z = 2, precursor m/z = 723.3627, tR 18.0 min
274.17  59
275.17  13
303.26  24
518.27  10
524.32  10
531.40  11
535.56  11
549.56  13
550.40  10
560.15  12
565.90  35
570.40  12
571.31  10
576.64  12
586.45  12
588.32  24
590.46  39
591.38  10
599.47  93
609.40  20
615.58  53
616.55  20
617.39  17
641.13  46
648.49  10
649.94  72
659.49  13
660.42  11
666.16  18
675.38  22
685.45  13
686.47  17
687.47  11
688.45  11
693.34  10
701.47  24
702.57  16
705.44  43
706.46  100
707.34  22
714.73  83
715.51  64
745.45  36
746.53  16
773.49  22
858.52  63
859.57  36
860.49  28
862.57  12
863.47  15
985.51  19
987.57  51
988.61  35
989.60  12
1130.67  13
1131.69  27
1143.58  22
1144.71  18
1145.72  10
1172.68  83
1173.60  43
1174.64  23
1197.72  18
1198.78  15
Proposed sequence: SENKEIQVEDVR
Confidence: high
Monoisotopic mass: 1444.7158 Da | Mass error: -3.4 ppm | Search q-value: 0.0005 | From protein: Cell division protein FtsA (ftsA, P28264) | Species: Bacillus subtilis | Precursor neutral mass: 1444.711 Da
Marked peaks: 274.17 -> y2, 303.26 -> a3, 518.27 -> y4, 570.40 -> b5-H2O, 588.32 -> b5, 615.58 -> y10^2+, 617.39 -> y5, 701.47 -> b6, 714.73 -> precursor-H2O^2+, 745.45 -> y6, 746.53 -> y6 iso1, 858.52 -> y7, 859.57 -> y7 iso1, 987.57 -> y8, 988.61 -> y8 iso1, 1172.68 -> b10, 1173.60 -> b10 iso1

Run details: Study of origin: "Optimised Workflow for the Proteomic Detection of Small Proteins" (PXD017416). The biological source of the sample is Bacillus subtilis subsp. subtilis str. 168. Recorded for this sample: strain: 168 trp+; material: cells (intracellular proteins); extract: Arg-C digest; method: LTQ Orbitrap Elite, CID. Tandem mass spectra were obtained by CID. Low-resolution MS/MS; allow 0.5 m/z on fragment masses.